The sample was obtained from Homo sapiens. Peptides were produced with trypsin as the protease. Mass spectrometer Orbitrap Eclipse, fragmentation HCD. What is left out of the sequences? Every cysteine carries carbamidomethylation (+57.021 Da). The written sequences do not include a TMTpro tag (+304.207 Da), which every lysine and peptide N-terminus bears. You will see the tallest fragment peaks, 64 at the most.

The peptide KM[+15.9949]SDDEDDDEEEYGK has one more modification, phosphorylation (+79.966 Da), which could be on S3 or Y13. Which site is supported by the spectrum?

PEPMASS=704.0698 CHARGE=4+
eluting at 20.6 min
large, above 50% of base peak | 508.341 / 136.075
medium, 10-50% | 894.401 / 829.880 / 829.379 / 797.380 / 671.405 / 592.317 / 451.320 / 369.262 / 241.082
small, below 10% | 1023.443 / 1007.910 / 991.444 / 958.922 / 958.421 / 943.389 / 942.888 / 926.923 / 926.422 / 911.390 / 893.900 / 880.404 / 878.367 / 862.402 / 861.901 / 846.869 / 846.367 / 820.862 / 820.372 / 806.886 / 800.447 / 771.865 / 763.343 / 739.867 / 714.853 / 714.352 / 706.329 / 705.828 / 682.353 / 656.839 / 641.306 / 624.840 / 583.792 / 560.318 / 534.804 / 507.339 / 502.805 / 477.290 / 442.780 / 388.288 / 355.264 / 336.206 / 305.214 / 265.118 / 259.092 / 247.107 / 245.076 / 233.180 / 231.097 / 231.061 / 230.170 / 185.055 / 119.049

S3 is the site: KM[+15.9949]S[+79.9663]DDEDDDEEEYGK. y3 at 671.405, y4 at 800.447 and b9 2+ at 878.367: consistent with S3, not with Y13.

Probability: 99%
Identified fragments:
ion	m/z
y2	508.341
Imm-Y	136.075
y3	671.405
y1	451.320
b9-H3PO4 2+ 13C	829.880
b1 2+	369.262
b9-H3PO4 2+	829.379
EE-H2O internal	241.082
b10-H3PO4 2+ 13C	894.401
b5-H3PO4 2+	592.317
b9 2+	878.367
b10-H3PO4 2+	893.900
b11-H3PO4 2+ 13C	958.922
EE internal	259.092
b8-H3PO4 2+	771.865
b10 2+ 13C	943.389
tag ion	305.214
y4	800.447
b5 2+	641.306
b6-H3PO4 2+	656.839
b7-H3PO4 2+ 13C	714.853
b7-H3PO4 2+	714.352
b4-H3PO4 2+	534.804
y3 2+	336.206
b10 2+	942.888
DE internal	245.076
b8 2+	820.862
b11-H3PO4 2+	958.421
b6 2+ 13C	706.329
b6 2+	705.828
b7 2+	763.343
b2 2+	442.780
b3-H3PO4 2+	477.290
b4 2+	583.792
EE-CO internal	231.097
DD internal	231.061